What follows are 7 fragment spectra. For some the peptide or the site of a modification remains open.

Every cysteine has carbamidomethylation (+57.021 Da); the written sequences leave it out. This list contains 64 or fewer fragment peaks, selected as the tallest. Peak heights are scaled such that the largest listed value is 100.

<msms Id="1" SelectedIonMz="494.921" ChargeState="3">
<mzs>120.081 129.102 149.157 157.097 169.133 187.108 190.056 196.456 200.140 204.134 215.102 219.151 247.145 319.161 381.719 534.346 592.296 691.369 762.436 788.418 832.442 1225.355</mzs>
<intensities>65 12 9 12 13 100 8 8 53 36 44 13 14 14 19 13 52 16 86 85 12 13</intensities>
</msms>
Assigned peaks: 204.134 -> y2 +GK; 319.161 -> y3 +N[Deamidated]; 592.296 -> y6 +TTA; 691.369 -> y7 +V; 788.418 -> y8 +P; 215.102 -> b2 +DV; 129.102 -> y1-H2O; 187.108 -> a2; 219.151 -> int. VF-CO; 247.145 -> int. VF; 120.081 -> imm(F)
Best candidate: DVVFSFPVTTAN[Deamidated]GK
Match confidence: fairly confident
Alternatives: nothing close

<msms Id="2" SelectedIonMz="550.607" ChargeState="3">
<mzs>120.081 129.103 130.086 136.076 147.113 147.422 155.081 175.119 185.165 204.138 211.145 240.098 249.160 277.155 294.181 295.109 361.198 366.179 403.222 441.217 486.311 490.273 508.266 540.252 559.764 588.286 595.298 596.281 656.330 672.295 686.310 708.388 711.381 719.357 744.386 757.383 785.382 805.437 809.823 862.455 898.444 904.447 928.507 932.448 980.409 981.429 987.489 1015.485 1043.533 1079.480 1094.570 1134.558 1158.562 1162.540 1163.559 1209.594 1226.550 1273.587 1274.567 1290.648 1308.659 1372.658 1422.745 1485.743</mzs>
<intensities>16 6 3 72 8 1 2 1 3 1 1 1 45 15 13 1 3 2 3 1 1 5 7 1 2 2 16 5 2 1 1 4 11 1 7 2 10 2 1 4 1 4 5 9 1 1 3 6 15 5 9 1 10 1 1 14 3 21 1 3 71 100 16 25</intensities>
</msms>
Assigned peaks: 147.113 -> y1 +K; 294.181 -> y2 +F; 441.217 -> y3 +M[Oxidation]; 588.286 -> y4 +F; 928.507 -> y7 +RAI; 1043.533 -> y8 +D; 1158.562 -> y9 +D; 1273.587 -> y10 +D; 1372.658 -> y11 +V; 1485.743 -> y12 +L; 277.155 -> b2 +YL; 129.103 -> y1-H2O; 130.086 -> y1-NH3; 1094.570 -> y9-CH4SO; 1209.594 -> y10-CH4SO; 1308.659 -> y11-CH4SO; 249.160 -> a2; 295.109 -> int. FM[Oxidation]; 120.081 -> imm(F); 136.076 -> imm(Y)
Best candidate: YLVDDDRAIFM[Oxidation]FK with an M+1 precursor
Match confidence: confident
Alternatives: nothing close

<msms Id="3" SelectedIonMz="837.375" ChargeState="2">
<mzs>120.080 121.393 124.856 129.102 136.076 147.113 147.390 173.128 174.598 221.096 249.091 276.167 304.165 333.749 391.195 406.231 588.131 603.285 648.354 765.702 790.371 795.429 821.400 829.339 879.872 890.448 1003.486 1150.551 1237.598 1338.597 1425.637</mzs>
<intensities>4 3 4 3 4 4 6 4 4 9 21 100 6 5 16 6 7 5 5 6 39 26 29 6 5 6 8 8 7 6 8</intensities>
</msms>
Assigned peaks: 276.167 -> y2 +TR; 391.195 -> y3 +N[Deamidated]; 790.371 -> y7; 1003.486 -> y9 +NV; 1150.551 -> y10 +F; 1237.598 -> y11 +S; 249.091 -> b2 +M[Oxidation]T; 221.096 -> a2; 120.080 -> imm(F)
Best candidate: M[Oxidation]TSTSFNVGLNDN[Deamidated]TR
Match confidence: confident
Alternatives: nothing close

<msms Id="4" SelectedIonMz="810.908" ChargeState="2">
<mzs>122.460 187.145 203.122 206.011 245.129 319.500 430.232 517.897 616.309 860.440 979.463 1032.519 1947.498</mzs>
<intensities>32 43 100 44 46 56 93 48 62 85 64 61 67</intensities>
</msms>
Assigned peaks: 430.232 -> y4; 616.309 -> y5 +W; 860.440 -> y7 +PF; 1032.519 -> y9 +TA; 203.122 -> a2; 245.129 -> int. PF
Best candidate: MVGSLTTAPFWPN[Deamidated]AK
Match confidence: leaning
Alternatives: nothing close

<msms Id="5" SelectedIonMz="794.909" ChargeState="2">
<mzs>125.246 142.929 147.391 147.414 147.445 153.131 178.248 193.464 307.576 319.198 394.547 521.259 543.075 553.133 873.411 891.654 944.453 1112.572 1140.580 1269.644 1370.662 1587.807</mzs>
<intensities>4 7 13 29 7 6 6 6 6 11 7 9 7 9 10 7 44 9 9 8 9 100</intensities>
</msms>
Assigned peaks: 319.198 -> y3 +TAK; 873.411 -> b7; 944.453 -> b8 +A; 521.259 -> b9^2 +P; 1140.580 -> b10 +V; 1370.662 -> b12 +ET; 1587.807 -> precursor
Best candidate: LMVRDEEAPVETAK with an M+1 precursor
Match confidence: fairly confident
Alternatives: nothing close

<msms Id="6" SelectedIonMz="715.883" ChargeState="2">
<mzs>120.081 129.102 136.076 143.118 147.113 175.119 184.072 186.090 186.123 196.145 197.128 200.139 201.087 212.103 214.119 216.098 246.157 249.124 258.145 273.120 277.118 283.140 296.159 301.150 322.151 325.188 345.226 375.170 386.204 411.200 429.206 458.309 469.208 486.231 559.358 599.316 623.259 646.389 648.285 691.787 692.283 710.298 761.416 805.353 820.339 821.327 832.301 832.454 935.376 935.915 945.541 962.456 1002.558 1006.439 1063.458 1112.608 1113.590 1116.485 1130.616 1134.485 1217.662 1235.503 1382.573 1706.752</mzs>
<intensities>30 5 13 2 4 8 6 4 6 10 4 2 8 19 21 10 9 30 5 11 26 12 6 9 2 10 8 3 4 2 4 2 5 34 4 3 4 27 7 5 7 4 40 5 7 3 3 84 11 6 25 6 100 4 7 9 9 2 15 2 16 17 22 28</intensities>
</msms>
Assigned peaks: 175.119 -> y1 +R; 246.157 -> y2 +A; 345.226 -> y3 +V; 458.309 -> y4 +I; 559.358 -> y5 +T; 646.389 -> y6 +S; 761.416 -> y7 +D; 832.454 -> y8 +A; 945.541 -> y9 +L; 1002.558 -> y10 +G; 1130.616 -> y11 +Q; 1217.662 -> y12 +S; 214.119 -> b2 +[Carbamyl]-GI; 301.150 -> b3 +S; 429.206 -> b4 +Q; 486.231 -> b5 +G; 599.316 -> b6 +L; 1112.608 -> y11-H2O; 1113.590 -> y11-NH3; 283.140 -> b3-H2O; 411.200 -> b4-H2O; 469.208 -> b5-NH3; 186.123 -> a2; 186.090 -> int. QG; 216.098 -> int. SQ; 273.120 -> int. SQG; 386.204 -> int. ISQG
Best candidate: [Carbamyl]-GISQGLADSTIVAR
Match confidence: leaning
Alternatives: nothing close

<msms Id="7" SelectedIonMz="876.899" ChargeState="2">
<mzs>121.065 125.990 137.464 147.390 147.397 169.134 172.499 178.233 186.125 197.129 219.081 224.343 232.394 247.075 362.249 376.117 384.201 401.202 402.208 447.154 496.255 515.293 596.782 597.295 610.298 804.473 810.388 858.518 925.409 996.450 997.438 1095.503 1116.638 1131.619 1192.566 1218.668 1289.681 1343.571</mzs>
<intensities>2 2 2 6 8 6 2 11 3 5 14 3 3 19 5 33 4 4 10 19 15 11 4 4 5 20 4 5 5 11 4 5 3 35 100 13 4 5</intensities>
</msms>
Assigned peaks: 496.255 -> y4; 610.298 -> y5 +N; 810.388 -> y7 +AE; 925.409 -> y8 +D; 996.450 -> y9 +A; 1095.503 -> y10 +V; 1192.566 -> y11 +P; 596.782 -> y11^2; 247.075 -> b2 +DM; 376.117 -> b3 +E; 447.154 -> b4 +A; 219.081 -> a2; 169.134 -> int. PV-CO; 197.129 -> int. PV
Best candidate: DMEALPVADAENPHDK with an M+1 precursor
Match confidence: confident
Alternatives: nothing close

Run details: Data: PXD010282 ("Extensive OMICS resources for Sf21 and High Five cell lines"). The study covers Spodoptera frugiperda and Trichoplusia ni. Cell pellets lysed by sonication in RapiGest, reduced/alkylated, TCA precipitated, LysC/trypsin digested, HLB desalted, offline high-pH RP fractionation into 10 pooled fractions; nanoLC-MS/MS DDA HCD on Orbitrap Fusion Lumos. Digestion was done with trypsin. Fragment m/z values are singly charged equivalents where a charge could be assigned, and as recorded otherwise.